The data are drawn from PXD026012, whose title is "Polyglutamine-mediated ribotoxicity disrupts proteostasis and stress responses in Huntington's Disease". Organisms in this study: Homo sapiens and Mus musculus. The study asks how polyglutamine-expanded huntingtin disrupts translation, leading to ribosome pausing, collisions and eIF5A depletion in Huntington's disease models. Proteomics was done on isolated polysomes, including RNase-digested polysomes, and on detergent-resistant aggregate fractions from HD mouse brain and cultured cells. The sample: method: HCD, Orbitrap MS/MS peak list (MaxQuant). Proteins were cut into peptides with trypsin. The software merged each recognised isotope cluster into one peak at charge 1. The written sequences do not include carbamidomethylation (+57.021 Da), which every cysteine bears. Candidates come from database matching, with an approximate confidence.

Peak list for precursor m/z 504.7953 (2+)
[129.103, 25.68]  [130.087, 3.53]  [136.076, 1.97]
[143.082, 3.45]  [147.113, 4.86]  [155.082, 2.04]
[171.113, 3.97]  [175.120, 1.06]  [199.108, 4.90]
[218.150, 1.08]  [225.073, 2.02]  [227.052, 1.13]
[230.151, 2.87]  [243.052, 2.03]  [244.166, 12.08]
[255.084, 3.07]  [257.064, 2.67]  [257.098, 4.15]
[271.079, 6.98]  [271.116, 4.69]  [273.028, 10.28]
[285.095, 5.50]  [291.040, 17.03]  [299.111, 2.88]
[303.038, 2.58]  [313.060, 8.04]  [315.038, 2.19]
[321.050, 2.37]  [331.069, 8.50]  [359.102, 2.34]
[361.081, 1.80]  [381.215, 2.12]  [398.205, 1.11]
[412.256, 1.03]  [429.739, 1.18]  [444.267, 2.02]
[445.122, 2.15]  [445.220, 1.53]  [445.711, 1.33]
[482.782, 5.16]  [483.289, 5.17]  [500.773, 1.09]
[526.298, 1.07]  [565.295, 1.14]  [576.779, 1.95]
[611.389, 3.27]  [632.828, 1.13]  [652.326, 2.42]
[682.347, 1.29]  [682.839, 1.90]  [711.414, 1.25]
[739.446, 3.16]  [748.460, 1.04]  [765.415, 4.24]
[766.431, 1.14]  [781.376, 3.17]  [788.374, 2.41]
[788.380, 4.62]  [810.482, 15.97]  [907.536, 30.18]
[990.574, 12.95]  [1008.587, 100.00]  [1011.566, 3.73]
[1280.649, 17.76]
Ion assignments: 1008.59 precursor, 907.54 y9, 129.10 y1-H2O, 810.48 y8, 244.17 y2, 483.29 y5, 199.11 b2, 147.11 y1, 171.11 a2, 130.09 y1-NH3, 611.39 y6, 739.45 y7, 398.21 b4, 526.30 b5, 412.26 y4
Likeliest peptide: TPAQKAPAPK (almost certain, 99%)
PTMs: none | Intensity explained: 54% | Backbone bonds with an ion: 8 of 9 | Neutral mass: 1007.576 Da | Residues the ladder does not order: P7-A8